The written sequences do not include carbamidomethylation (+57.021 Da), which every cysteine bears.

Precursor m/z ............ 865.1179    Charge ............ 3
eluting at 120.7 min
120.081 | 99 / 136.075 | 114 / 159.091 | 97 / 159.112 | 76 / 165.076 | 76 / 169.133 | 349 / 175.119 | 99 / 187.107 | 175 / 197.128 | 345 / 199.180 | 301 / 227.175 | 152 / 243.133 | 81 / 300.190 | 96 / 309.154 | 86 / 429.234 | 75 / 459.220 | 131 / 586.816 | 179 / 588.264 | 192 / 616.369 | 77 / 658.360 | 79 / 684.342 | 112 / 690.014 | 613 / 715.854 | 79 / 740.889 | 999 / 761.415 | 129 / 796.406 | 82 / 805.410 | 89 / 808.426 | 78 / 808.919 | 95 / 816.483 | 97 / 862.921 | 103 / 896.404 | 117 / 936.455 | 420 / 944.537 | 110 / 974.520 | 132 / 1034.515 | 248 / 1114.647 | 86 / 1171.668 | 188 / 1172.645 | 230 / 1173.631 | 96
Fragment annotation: 175.119 [y1 +R], 761.415 [y6], 974.520 [y8 +NV], 586.816 [y10++ +PT], 740.889 [y13++ +PPN], 805.410 [y14++ +E], 862.921 [y15++ +D], 936.455 [y16++ +F], 1034.515 [y18++ +PV], 796.406 [y14-H2O++], 169.133 [int PV-CO], 197.128 [int PV], 199.180 [int IL-CO], 227.175 [int IL], 309.154 [int PPN], 459.220 [int PVFD], 588.264 [int PVFDE], 120.081 [F immonium]
ID: [+42.0106]-EKILPVFDEPPNPTNVEESLKR [0.90]
Formula: C116H185N29O38
Calculated mass: 2592.3435 Da
Species: Homo sapiens
Measured neutral mass: 2592.332 Da

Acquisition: Sample origin: Homo sapiens. Experimental condition: material: UPS1 protein standard spike-in; dose: 600 fmol UPS1; method: Q Exactive shotgun LC-MS/MS. Fragmentation method: HCD.